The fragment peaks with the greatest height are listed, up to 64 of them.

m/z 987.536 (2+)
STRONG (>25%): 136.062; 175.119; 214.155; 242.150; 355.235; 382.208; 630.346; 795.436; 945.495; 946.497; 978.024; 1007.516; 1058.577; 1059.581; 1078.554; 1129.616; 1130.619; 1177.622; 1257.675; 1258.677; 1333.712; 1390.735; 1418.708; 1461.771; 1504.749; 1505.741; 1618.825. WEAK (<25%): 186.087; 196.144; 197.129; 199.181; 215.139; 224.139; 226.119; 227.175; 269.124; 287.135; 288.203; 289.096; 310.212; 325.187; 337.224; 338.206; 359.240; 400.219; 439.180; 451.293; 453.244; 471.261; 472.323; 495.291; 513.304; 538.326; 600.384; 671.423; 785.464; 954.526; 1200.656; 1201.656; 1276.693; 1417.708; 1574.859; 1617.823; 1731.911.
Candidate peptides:
  GQTLIAGGVVAPDATSFTLR	confident, 99%
Elemental formula: C87H144N24O28
Intensity explained: 37%
Bond coverage: 13 of 19
Fragment annotation:
- 1461.771: y15
- 1390.735: y14
- 1177.622: y11
- 1007.516: y9
- 1258.677: y12-H2O
- 1078.554: y10
- 795.436: y7
- 382.208: b4-H2O
- 175.119: y1
- 1333.712: y13
- 269.124: b3-H2O
- 1574.859: y16
- 287.135: b3
- 1276.693: y12
- 400.219: b4
- 288.203: y2
- 186.087: b2
- 495.291: b5-H2O
- 513.304: b5
Further peaks fit a co-eluting peptide: QLLLSC(cam)GAALC(cam)NAQLALR/2 at m/z 986.53, with b2 242.150, b3 355.235, y3 359.240, y4 472.323, y5 600.384, y6 671.423, y7 785.464, y8 945.495, y9 1058.577, y10 1129.616, y11 1200.656, y12 1257.675, y13 1417.708, y15 1617.823

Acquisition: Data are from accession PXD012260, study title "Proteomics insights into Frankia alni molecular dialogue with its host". Taxon: Frankia alni ACN14a. The sample: strain: ACN14a. Proteolysis: trypsin. Measurements were performed with Q Exactive as the instrument.